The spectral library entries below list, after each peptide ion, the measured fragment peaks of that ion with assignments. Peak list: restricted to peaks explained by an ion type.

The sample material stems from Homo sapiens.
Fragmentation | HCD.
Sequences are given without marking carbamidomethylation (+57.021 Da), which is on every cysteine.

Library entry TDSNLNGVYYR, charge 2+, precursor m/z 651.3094
136.075 3 immonium Y
175.119 17 y1
189.087 14 a2
200.139 2 NL-CO internal
202.082 15 SN internal
217.082 34 b2
228.133 3 NL internal
286.103 5 b3-H2O
297.155 3 SNL-H2O internal
304.114 7 b3
315.166 6 SNL internal
317.109 3 DSN internal
321.156 3 y2-NH3
338.182 21 y2
400.146 13 b4-H2O
401.129 10 b4-NH3
418.157 8 b4
484.220 3 y3-NH3
501.245 64 y3
513.231 8 b5-H2O
514.216 9 b5-NH3
531.241 20 b5
600.317 11 y4
627.275 3 b6-H2O
628.259 5 b6-NH3
645.285 2 b6
657.335 61 y5
685.277 4 b7-NH3
754.352 10 y6-NH3
771.378 100 y6
784.348 4 b8-NH3
867.438 4 y7-NH3
884.463 27 y7
981.479 3 y8-NH3
998.504 11 y8
1068.515 6 y9-NH3
1085.537 26 y9
Match confidence: 0.99